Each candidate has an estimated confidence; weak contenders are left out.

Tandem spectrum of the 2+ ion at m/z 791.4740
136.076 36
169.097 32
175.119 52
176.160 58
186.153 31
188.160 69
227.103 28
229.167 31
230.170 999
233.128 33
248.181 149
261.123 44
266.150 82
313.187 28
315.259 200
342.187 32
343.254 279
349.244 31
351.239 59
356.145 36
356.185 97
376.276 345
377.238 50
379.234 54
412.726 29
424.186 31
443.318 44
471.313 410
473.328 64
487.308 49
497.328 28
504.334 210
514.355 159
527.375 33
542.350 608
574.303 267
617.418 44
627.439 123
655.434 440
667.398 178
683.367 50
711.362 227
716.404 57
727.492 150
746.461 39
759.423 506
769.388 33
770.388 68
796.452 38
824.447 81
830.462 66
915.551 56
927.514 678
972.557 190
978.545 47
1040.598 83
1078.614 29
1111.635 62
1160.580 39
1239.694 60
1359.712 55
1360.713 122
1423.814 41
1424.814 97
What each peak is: 136.08 imm(Y), 230.17 whole tag, 233.13 int PY-CO, 261.12 int PY, 313.19 int QAL, 315.26 a1, 343.25 b1, 376.28 y1, 424.19 int PYY, 443.32 a2, 471.31 b2, 487.31 y2-NH3, 504.33 y2, 514.36 a3, 542.35 b3, 627.44 a4, 655.43 b4, 667.40 y3, 830.46 y4, 915.55 b6, 927.51 y5, 1040.60 y6, 1078.61 b7, 1111.64 y7, 1239.69 y8
Top candidate: [+229.1629]-IQALPYYQK[+229.1629] (99%)
PTMs: a TMT 6/10/11-plex tag on the N-terminus and a TMT 6/10/11-plex tag on K9
Precursor error: +0.2 ppm
Cleavages seen: 8 of 8
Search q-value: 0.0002
Protein: Glutathione S transferase E11, isoform A (GstE11, Q7JVZ8)
Observed mass: 1580.933 Da

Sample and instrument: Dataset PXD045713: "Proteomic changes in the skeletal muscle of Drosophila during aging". The origin of the sample is Drosophila melanogaster. Experimental condition: run type: fraction series; strain: w1118; material: thorax (skeletal muscle), male; mixed conditions: age 1 week and 8 weeks; fraction: 11. Proteins were digested with trypsin. The mass spectrometer used was Orbitrap Fusion, with HCD as the fragmentation method.